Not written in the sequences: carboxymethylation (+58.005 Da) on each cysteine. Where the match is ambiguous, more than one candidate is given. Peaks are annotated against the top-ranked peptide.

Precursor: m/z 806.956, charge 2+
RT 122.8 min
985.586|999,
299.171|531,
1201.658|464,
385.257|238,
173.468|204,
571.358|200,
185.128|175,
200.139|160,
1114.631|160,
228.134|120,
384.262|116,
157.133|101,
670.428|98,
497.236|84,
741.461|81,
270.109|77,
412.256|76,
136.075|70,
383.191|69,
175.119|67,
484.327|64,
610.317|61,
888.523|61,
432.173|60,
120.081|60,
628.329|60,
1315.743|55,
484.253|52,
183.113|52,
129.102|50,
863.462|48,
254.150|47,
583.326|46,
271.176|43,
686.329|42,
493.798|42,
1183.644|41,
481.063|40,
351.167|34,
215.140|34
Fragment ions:
* 175.12 = y1 +R
* 385.26 = y3 +PL
* 484.33 = y4 +V
* 571.36 = y5 +S
* 670.43 = y6 +V
* 741.46 = y7 +A
* 888.52 = y8 +F
* 985.59 = y9 +P
* 1114.63 = y10 +E
* 1201.66 = y11 +S
* 185.13 = b2 +AL
* 299.17 = b3 +N
* 412.26 = b4 +I
* 628.33 = b6 +SE
* 1183.64 = y11-H2O
* 610.32 = b6-H2O
* 157.13 = a2
* 271.18 = a3
* 384.26 = a4
* 200.14 = internal LN-CO
* 228.13 = internal LN
* 120.08 = Imm-F
Ranking:
1) ALNISEPFAVSVPLR (secure)
PTMs: none; Chemical formula: C74H121N19O21; Explained intensity: 78%; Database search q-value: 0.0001; From protein: Rho GTPase-activating protein 31 (ARHGAP31, Q2M1Z3); Taxon: Homo sapiens; Measured neutral mass: 1611.897 Da; Stretches of unproven order: A1-L2, P13-L14

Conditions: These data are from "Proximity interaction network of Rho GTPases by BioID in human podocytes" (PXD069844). The material is from Homo sapiens. Sample details: material: immortalized podocytes, streptavidin pulldown; treatment: BioID bait Rac1; genotype: nucleotide-free mutant. The protease here was trypsin. The peptides were measured on Orbitrap Fusion.